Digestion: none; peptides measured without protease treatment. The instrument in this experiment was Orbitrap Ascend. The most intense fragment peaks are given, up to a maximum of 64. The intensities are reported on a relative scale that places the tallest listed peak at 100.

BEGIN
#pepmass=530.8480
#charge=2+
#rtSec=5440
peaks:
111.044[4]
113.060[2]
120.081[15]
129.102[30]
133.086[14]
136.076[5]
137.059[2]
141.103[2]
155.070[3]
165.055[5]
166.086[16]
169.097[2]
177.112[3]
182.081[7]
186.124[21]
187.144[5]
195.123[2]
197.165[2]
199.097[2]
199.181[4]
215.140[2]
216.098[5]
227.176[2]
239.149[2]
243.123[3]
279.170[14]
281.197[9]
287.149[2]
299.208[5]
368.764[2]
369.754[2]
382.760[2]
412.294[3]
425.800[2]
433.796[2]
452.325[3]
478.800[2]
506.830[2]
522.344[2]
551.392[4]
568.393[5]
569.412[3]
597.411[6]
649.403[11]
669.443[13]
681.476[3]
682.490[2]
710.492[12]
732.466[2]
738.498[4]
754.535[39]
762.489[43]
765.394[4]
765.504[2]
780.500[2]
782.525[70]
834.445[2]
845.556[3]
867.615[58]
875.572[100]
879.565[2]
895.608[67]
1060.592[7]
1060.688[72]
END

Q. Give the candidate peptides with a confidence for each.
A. GKLLRTILF (prob. 0.99)

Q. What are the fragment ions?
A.
875.572  y7
1060.688  parent
782.525  b7
895.608  b8
867.615  a8
762.489  y6
754.535  a7
186.124  b2
166.086  y1
120.081  imm. F
279.170  y2
669.443  b6
649.403  y5
281.197  b3-H2O
187.144  int(TI-CO)
568.393  b5
299.208  b3
199.181  int(LL-CO)
412.294  b4
765.504  b7-NH3
169.097  b2-NH3
382.760  b7-H2O++
215.140  int(TI)
227.176  int(LL)

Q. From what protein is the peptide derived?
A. Endoplasmic reticulum transmembrane helix translocase (ATP13A1, Q9HD20), residues 424 to 432.

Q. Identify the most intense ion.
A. The ion y7 gives the peak at m/z 875.572; it corresponds to the last 7 residues (LLRTILF), charge 1+.

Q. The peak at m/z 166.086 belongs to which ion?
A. m/z 166.086 is assigned as y1, that is, the last residue (F), charge 1+.